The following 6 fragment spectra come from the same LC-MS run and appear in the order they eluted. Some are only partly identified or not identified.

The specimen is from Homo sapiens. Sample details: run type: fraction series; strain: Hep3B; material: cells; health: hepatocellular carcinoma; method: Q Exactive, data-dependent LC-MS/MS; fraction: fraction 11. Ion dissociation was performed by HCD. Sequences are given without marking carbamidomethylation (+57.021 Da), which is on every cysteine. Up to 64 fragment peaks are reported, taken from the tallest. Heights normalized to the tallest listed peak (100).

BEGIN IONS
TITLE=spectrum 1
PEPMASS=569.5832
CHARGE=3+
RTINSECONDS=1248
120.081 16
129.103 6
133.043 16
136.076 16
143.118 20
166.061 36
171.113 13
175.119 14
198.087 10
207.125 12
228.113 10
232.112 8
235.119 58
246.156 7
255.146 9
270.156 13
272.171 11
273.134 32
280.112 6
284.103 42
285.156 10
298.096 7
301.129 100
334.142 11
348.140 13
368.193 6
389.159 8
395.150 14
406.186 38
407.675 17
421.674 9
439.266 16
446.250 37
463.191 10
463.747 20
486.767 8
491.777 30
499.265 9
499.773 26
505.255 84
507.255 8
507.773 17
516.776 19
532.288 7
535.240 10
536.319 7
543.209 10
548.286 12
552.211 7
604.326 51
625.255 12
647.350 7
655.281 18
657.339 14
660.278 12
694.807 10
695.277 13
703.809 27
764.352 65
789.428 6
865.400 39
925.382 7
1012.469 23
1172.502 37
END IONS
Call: YHPHCFTCVVCAR
P(correct): 99%
Source protein: Zyxin (ZYX, Q15942)
Assignments: 120.081 = F immonium; 133.043 = C(cam) immonium; 136.076 = Y immonium; 175.119 = y1+; 207.125 = internal-HP-CO; 235.119 = internal-HP; 246.156 = y2+; 273.134 = a2+; 298.096 = internal-HC; 301.129 = b2+; 348.140 = b5++; 389.159 = y3-NH3+; 395.150 = internal-PHC; 406.186 = y3+; 421.674 = b6++; 463.191 = b7-H2O++; 505.255 = y4+; 535.240 = b4+; 543.209 = b8-H2O++; 552.211 = b8++; 604.326 = y5+; 655.281 = y10++; 694.807 = y11-H2O++; 695.277 = b5+; 703.809 = y11++; 764.352 = y6+; 865.400 = y7+; 925.382 = b7-H2O+; 1012.469 = y8+; 1172.502 = y9+

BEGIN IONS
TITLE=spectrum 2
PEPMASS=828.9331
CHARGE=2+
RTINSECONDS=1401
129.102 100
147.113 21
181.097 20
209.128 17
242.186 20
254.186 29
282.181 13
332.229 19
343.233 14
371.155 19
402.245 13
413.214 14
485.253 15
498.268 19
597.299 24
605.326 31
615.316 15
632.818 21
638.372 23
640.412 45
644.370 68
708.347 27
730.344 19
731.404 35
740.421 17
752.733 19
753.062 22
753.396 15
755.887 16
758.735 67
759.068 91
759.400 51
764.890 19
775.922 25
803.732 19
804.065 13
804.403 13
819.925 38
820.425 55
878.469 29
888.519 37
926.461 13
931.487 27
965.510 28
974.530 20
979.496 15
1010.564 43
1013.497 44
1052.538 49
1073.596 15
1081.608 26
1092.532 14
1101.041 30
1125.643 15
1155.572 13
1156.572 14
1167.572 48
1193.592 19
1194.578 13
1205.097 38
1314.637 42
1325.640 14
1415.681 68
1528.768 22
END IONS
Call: KLTFDSSFSPNTGKK
P(correct): 99%
Source protein: Non-selective voltage-gated ion channel VDAC1 (VDAC1, P21796)
Assignments: 129.102 = y1-H2O+; 147.113 = y1+; 242.186 = b2+; 332.229 = y3+; 343.233 = b3+; 498.268 = internal-PNTGK; 605.326 = b5+; 644.370 = y6+; 708.347 = y13++; 731.404 = y7+; 755.887 = b14++; 764.890 = y14++; 819.925 = precursor-H2O++; 820.425 = precursor-NH3++; 878.469 = y8+; 926.461 = b8+; 965.510 = y9+; 1013.497 = b9+; 1052.538 = y10+; 1092.532 = b10-H2O+; 1167.572 = y11+; 1314.637 = y12+; 1325.640 = b12+; 1415.681 = y13+; 1528.768 = y14+

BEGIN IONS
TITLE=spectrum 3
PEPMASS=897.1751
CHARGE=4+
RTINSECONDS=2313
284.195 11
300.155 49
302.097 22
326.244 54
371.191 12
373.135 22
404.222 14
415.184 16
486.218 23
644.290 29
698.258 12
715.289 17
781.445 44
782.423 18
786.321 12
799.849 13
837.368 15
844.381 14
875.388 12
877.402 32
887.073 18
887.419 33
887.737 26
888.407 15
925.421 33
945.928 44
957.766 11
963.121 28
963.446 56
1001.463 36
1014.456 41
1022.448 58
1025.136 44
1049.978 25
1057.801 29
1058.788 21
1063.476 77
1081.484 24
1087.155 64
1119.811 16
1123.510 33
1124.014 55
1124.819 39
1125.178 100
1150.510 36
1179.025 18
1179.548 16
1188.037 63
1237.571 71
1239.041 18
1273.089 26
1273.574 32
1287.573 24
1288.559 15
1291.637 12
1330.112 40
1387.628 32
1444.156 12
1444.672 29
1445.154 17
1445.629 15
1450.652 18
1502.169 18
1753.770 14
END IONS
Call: IVLADADLDNAVEFAHHGVFYHQGQCCIAASR selected as M+1
P(correct): 90%
Source protein: Aldehyde dehydrogenase 1A1 (ALDH1A1, P00352)
Assignments: 284.195 = internal-VLA; 300.155 = internal-LAD; 302.097 = internal-DAD; 326.244 = b3+; 371.191 = internal-LADA; 373.135 = internal-ADAD; 404.222 = y4+; 415.184 = internal-DADL; 644.290 = y11++; 837.368 = y7+; 877.402 = y15++; 887.073 = y23+++; 925.421 = y24+++; 945.928 = y16++; 963.121 = y25+++; 1001.463 = y26+++; 1014.456 = y17++; 1022.448 = y9+; 1025.136 = y27+++; 1049.978 = y18++; 1063.476 = y28+++; 1087.155 = y29+++; 1123.510 = y19++; 1124.014 = y19++ isotope; 1150.510 = y10+; 1179.025 = y20-H2O++; 1188.037 = y20++; 1237.571 = y21++; 1273.089 = y22++; 1287.573 = y11+; 1330.112 = y23++; 1387.628 = y24++; 1444.156 = y25++; 1450.652 = y12+; 1753.770 = y15+

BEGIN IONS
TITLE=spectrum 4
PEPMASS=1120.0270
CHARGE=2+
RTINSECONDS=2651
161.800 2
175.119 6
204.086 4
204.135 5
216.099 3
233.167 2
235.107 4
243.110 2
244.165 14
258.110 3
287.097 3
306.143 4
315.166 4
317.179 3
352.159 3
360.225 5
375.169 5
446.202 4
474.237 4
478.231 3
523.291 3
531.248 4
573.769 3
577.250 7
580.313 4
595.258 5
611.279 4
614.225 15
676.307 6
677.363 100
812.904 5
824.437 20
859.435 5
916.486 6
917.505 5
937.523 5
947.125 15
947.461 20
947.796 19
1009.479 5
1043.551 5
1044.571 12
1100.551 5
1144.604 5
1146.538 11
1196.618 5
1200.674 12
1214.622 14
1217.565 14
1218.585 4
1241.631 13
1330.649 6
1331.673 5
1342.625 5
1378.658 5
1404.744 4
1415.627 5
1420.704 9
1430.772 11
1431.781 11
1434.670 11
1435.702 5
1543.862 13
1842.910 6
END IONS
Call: LGEQGGDFGYGGYLFPGYGVGK selected as M+1
P(correct): 80%
Not ruled out: LGEQ(deam)GGDFGYGGYLFPGYGVGK [5%]
Source protein: RNA-binding protein MEX3A (MEX3A, A1L020)
Assignments (top candidate): 204.135 = y2+; 243.110 = internal-QGG; 360.225 = y4+; 375.169 = internal-PGYG; 474.237 = internal-PGYGV; 523.291 = y5+; 580.313 = y6+; 677.363 = y7+; 824.437 = y8+; 937.523 = y9+; 1214.622 = y12+

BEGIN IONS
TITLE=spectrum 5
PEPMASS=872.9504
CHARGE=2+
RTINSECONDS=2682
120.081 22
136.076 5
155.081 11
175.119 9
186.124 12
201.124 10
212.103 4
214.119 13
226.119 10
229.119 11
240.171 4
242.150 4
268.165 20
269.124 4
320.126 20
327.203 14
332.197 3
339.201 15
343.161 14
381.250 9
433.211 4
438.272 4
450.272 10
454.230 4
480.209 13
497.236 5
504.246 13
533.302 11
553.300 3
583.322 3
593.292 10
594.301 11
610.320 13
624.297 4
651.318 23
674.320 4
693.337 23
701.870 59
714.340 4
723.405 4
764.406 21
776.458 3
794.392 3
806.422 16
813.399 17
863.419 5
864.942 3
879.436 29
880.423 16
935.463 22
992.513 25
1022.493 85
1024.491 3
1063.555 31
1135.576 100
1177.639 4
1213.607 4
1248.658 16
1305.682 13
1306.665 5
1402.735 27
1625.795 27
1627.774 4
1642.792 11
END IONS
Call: LDNPGILSELCGTLSR
P(correct): 99%
Source protein: Armadillo repeat-containing protein 6 (ARMC6, Q6NXE6)
Assignments: 155.081 = internal-PG; 175.119 = y1+; 201.124 = a2+; 212.103 = internal-NP; 229.119 = b2+; 268.165 = internal-PGI; 269.124 = internal-NPG; 343.161 = b3+; 381.250 = internal-PGIL; 480.209 = b5-NH3+; 497.236 = b5+; 533.302 = y5+; 593.292 = b6-NH3+; 610.320 = b6+; 693.337 = y6+; 701.870 = y13++; 723.405 = b7+; 806.422 = y7+; 935.463 = y8+; 1022.493 = y9+; 1135.576 = y10+; 1248.658 = y11+; 1305.682 = y12+; 1402.735 = y13+

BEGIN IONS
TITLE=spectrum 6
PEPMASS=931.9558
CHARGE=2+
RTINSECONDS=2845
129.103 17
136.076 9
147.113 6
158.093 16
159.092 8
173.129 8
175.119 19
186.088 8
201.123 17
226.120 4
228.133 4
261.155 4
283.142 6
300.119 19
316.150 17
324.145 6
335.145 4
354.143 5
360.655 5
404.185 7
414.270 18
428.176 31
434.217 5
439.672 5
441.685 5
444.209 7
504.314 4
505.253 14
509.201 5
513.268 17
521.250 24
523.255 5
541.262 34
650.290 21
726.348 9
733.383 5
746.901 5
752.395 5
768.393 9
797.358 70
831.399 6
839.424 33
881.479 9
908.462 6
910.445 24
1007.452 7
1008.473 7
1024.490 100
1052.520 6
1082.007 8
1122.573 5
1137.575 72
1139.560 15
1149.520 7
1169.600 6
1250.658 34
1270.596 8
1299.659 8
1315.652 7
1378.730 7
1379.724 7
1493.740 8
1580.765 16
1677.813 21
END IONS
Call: NAPSDQLINIFESCVR
P(correct): 99%
Source protein: Retinoblastoma-like protein 1 (RBL1, P28749)
Assignments: 158.093 = a2+; 175.119 = y1+; 186.088 = b2+; 228.133 = internal-IN; 283.142 = b3+; 300.119 = internal-PSD; 428.176 = internal-PSDQ; 434.217 = y3+; 444.209 = internal-SDQL; 521.250 = y4+; 541.262 = internal-PSDQL; 650.290 = y5+; 726.348 = b7+; 797.358 = y6+; 839.424 = b8+; 910.445 = y7+; 1007.452 = y8-NH3+; 1024.490 = y8+; 1137.575 = y9+; 1250.658 = y10+; 1378.730 = y11+; 1379.724 = y11+ isotope; 1493.740 = y12+; 1580.765 = y13+; 1677.813 = y14+